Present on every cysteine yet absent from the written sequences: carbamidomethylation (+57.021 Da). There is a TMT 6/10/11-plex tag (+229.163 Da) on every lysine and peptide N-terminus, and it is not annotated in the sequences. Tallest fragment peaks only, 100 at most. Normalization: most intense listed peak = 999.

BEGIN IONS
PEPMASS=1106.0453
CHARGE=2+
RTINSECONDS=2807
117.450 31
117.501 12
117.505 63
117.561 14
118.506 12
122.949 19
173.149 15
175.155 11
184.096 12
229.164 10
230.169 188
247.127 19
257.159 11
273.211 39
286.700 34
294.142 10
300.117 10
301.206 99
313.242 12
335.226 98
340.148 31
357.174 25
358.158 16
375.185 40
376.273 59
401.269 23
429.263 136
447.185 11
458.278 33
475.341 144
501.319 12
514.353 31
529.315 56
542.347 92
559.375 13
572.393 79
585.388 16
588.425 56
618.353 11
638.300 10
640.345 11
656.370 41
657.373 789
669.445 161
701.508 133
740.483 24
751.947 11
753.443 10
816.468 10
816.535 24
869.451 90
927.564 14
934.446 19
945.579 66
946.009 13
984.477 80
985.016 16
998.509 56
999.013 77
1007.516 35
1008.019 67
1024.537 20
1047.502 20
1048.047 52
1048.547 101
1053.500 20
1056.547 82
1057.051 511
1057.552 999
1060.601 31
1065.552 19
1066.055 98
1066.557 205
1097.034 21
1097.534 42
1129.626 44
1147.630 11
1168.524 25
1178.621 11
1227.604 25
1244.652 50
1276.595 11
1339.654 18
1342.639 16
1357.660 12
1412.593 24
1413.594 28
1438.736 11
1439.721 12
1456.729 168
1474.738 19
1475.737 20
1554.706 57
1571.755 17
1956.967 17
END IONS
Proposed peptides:
1. AQLDPDDS[+79.9663]DEDLLKV	0.99
Mods: phosphorylation on S8; Molecular formula: C86[13C]8H154N19[15N]2O37P; Protein: Cation-independent mannose 6-phosphate receptor (igf2r, Q2TTK0); Location: 2445-2459; Taxon: Danio rerio; Precursor neutral mass: 2210.076 Da; Stretches of unproven order: P5-D6
Interpreted peaks: tag ion (230.169); a1 (273.211); b1 (301.206); int. EDL-H2O (340.148); int. QLD (357.174); int. EDL (358.158); a2 (401.269); b2 (429.263); y2 (475.341); a3 (514.353); b3 (542.347); y3 (588.425); b4-NH3 (640.345); b4 (657.373); y4 (701.508); y5 (816.535); b6 (869.451); y6-H2O (927.564); y6 (945.579); b7 (984.477); b14-H3PO4++ (998.509); b14-H3PO4++ 13C (999.013); b14++ (1047.502); b8-H3PO4 (1053.500); prec-H3PO4++ (1057.051); prec-H3PO4++ 13C (1057.552); y7 (1060.601); prec-H2O++ (1097.034); prec-NH3++ (1097.534); y8-H3PO4 (1129.626); b9-H3PO4 (1168.524); y8 (1227.604); y9-H3PO4 (1244.652); b11-H3PO4 (1412.593); b11-H3PO4 13C (1413.594); y11-H3PO4 (1456.729); y11 (1554.706); y12-H3PO4 (1571.755)

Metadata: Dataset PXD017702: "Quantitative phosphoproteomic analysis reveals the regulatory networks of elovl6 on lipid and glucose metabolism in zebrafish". Sample source (organism): Danio rerio. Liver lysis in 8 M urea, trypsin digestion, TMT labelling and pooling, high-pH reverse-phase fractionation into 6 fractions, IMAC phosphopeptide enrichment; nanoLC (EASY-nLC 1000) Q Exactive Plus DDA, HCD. The sample: material: liver; extract: IMAC phosphopeptide enrichment; tmt mix: wild type and elovl6 knockout livers. The digestion used trypsin. Instrument: Q Exactive Plus; fragmentation: HCD.